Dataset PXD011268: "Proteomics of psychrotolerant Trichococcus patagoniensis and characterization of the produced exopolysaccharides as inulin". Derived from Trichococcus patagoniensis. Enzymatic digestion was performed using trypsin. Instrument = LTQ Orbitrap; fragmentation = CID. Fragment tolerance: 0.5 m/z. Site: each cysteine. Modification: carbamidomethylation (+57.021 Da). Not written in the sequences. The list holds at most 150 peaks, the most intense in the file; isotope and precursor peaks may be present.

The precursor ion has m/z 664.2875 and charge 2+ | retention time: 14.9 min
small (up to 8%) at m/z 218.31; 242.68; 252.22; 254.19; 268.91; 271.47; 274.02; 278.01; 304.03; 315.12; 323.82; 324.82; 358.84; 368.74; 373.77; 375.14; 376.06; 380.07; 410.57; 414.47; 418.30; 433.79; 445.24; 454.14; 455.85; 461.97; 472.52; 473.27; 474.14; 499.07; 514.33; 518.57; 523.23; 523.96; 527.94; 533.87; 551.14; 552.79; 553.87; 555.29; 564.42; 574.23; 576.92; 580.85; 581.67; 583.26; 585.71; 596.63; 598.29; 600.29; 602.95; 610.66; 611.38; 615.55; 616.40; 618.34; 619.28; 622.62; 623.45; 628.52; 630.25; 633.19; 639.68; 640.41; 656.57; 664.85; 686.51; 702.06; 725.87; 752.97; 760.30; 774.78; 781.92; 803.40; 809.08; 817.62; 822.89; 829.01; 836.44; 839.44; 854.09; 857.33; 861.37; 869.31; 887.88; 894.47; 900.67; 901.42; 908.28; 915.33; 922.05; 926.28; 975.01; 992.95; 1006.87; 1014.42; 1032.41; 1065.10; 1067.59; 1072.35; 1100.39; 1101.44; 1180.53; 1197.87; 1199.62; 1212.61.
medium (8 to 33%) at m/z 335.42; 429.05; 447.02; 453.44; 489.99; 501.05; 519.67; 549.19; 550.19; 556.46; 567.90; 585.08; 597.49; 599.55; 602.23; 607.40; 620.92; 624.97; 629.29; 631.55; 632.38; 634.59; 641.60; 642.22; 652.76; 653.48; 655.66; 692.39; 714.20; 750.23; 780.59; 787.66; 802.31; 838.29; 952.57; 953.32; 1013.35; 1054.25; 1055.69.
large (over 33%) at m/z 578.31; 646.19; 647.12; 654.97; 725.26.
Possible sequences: {"SGETDIM[+15.9949]GSVCR": "99%"}
Molecular formula: C50H86N16O22S2
Precursor mass error: +4.6 ppm
Backbone bonds with an ion: 6 of 11
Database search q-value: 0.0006
Source protein: Glycosyl transferase family 2 (C8U37_102137, A0A2T5IQD4)
Protein positions: 159-170
Protein's organism: Trichococcus patagoniensis
Annotated peaks: y(5) (578.31) | y(6) (725.26) | y(7) (838.29) | y(8) (953.32) | y(9) (1054.25) | y(11)(2+) (620.92) | b(3) (274.02) | b(4) (375.14) | b(5) (489.99) | b(7) (750.23) | b(6)-18 (585.08) | precursor-18(2+) (654.97) | y(7) isotope (839.44)